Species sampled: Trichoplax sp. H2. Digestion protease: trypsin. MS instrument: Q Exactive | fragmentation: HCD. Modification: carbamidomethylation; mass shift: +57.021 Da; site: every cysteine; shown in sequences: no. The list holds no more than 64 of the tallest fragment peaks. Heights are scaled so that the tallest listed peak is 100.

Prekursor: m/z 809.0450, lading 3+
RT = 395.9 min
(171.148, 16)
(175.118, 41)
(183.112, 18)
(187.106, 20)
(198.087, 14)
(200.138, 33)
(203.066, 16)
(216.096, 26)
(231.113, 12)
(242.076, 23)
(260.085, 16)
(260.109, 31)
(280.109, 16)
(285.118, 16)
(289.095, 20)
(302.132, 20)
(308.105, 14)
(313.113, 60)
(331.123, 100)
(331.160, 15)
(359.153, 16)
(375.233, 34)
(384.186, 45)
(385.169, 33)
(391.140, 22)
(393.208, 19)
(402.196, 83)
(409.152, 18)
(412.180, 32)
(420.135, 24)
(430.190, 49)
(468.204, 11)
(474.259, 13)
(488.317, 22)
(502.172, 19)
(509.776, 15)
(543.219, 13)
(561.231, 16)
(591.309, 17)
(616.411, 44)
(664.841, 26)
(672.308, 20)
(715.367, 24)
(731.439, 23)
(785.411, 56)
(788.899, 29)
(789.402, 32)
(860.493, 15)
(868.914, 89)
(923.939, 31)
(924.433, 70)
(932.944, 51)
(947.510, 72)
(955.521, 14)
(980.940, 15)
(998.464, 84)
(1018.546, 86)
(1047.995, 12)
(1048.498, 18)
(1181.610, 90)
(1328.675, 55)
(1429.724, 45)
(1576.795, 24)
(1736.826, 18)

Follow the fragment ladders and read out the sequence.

The precursor ion (m/z 809.0450, charge 3+) has a neutral mass of 2424.113 Da.

y series, read from the C-terminus, beginning at water plus a proton (19.018):
y1 175.118: +156.100 = R
y3 375.233: +200.115 = maybe L/I + S, or T + V; order not shown
y4 488.317: +113.084 = L/I
y5 616.411: +128.094 = K
y6 731.439: +115.028 = D
y8 947.510: +216.071 = maybe D + T, or E + S; order not shown
y9 1018.546: +71.036 = A
y10 1181.610: +163.064 = Y
y11 1328.675: +147.065 = F
y12 1429.724: +101.049 = T
y13 1576.795: +147.071 = F
y14 1736.826: +160.031 = C(+57.02)
Gap from the last y ion to MH+: 688.29 = a gap, not read here

b series, N-terminal residue first, counted from a proton (1.007):
b ion 216.096: +215.089 = maybe N + T, or Q + S; order not shown
b ion 331.123: +115.027 = D
b ion 430.190: +99.067 = V
b ion 561.231: +131.041 = M

b 561.231 plus y 1736.826 differs from the neutral mass plus two protons by 128.07 = Q

Together the steps give [gap 215.089]DVMQCFTFYA[gap 216.071]DKL[gap 200.115]R, with each open stretch written as its mass. I and L are not distinguished.

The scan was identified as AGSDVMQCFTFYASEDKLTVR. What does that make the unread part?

AGS weighs 215.091, for the gap of 215.089.
SE weighs 216.075, for the gap of 216.071.
TV weighs 200.116, for the gap of 200.115.
The whole peptide comes to 2424.109 Da, against 2424.113 measured.

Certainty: 99%
Fragment ions: [(175.12, "y1"), (198.09, "b3-18"), (203.07, "int. SD"), (216.10, "b3"), (231.11, "int. VM"), (242.08, "int. GSD-18"), (260.09, "int. GSD"), (280.11, "int. CF-28"), (289.10, "int. QC"), (302.13, "int. SDV"), (308.11, "int. CF"), (313.11, "b4-18"), (331.12, "b4"), (359.15, "int. GSDV"), (375.23, "y3"), (391.14, "int. CFT-18"), (402.20, "a5"), (409.15, "int. CFT"), (412.18, "b5-18"), (420.14, "int. MQC"), (430.19, "b5"), (474.26, "y8^2"), (488.32, "y4"), (509.78, "y9^2"), (543.22, "b6-18"), (561.23, "b6"), (591.31, "y10^2"), (616.41, "y5"), (664.84, "y11^2"), (715.37, "y12^2"), (731.44, "y6"), (788.90, "y13^2"), (789.40, "y13^2 M+1"), (868.91, "y14^2"), (923.94, "y15-18^2"), (924.43, "y15-17^2"), (932.94, "y15^2"), (947.51, "y8"), (998.46, "y16^2"), (1018.55, "y9"), (1048.00, "y17^2"), (1048.50, "y17^2 M+1"), (1181.61, "y10"), (1328.68, "y11"), (1429.72, "y12"), (1576.80, "y13"), (1736.83, "y14")]